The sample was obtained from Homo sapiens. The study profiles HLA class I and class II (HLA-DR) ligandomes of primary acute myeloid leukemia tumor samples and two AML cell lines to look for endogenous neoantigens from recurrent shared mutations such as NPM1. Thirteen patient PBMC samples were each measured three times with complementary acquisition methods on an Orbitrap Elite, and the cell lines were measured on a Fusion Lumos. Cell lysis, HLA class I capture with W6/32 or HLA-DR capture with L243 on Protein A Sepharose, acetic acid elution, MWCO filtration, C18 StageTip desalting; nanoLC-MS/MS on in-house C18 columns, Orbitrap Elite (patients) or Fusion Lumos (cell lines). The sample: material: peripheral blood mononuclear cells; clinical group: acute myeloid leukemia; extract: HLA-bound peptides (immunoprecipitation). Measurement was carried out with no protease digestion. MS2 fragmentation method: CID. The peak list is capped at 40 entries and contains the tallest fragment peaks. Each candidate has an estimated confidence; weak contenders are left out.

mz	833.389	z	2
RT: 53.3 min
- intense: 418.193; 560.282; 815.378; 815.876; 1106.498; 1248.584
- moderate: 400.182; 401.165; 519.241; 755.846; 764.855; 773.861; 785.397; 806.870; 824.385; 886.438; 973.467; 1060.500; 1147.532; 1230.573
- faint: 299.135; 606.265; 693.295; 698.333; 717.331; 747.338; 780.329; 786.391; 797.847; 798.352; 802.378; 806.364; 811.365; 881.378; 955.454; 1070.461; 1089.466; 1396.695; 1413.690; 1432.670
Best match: DHPPLPQTSSSTPSNT (0.99)
Chemical formula: C69H108N20O28 | Theoretical neutral mass: 1664.7642 Da | Matched intensity: 76% | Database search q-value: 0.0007 | Source protein: Myeloid cell nuclear differentiation antigen (MNDA, P41218) | Neutral mass: 1664.763 Da | Order taken from the database: D1-H2, P3-L5, P6-Q7, P13-S14
Ion assignments: y4 = 418.193, y5 = 519.241, y6 = 606.265, y7 = 693.295, y8 = 780.329, y9 = 881.378, y11 = 1106.498, y14 = 1413.690, b5 = 560.282, b7 = 785.397, b8 = 886.438, b9 = 973.467, b10 = 1060.500, b11 = 1147.532, b12 = 1248.584, b14 = 1432.670, b15(2+) = 773.861, y4-H2O = 400.182, y4-NH3 = 401.165, y11-NH3 = 1089.466, b9-H2O = 955.454, b12-H2O = 1230.573, b15-H2O(2+) = 764.855, precursor-H2O(2+) = 824.385, internal PSN = 299.135